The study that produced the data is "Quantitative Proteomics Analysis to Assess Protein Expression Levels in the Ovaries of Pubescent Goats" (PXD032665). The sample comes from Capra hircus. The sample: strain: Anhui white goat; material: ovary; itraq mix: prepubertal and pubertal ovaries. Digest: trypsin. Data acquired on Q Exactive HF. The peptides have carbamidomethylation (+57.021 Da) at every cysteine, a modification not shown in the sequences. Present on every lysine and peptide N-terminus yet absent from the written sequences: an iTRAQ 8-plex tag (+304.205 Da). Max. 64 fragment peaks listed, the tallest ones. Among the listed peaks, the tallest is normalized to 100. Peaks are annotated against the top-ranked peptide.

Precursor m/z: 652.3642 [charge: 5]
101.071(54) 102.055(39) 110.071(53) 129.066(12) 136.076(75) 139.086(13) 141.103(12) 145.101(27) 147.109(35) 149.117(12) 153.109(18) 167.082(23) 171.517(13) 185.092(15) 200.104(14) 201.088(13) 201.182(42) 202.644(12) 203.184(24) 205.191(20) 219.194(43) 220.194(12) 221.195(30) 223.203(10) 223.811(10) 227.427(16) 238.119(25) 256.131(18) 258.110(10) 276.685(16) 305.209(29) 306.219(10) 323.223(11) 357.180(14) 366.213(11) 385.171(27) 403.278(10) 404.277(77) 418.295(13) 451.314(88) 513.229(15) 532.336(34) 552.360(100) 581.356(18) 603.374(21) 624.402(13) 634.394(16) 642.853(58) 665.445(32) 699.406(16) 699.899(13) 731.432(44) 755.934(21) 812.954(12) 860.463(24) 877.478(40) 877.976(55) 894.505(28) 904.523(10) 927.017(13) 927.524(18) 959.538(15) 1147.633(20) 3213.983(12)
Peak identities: 451.314 is y1 +K, 552.360 is y2 +T, 276.685 is y2^2, 665.445 is y3 +I, 404.277 is b1 +V, 532.336 is b2 +Q, 603.374 is b3 +A, 731.432 is b4 +Q, 894.505 is b5 +Y, 1147.633 is b8 +PGV, 642.853 is b9^2 +H, 755.934 is b11^2 +II, 812.954 is b12^2 +N, 877.478 is b13^2 +E, 927.017 is b14^2 +V, 904.523 is y5-18, 167.082 is internal-PS-18, 185.092 is internal-PS, 200.104 is internal-QA, 258.110 is internal-EQ, 385.171 is internal-EPSA, 513.229 is internal-PSAEQ, 101.071 is imm Q, 102.055 is imm E, 110.071 is imm H, 136.076 is imm Y, 305.209 is cleaved tag, 877.976 is b13^2+i, 927.524 is b14^2+i
Suggested sequence: VQAQYPGVHIINEVVEPSAEQITK
Match probability: 99%
Chemical formula: C132[13C]14H237N37[15N]2O44 | Observed mass: 3256.785 Da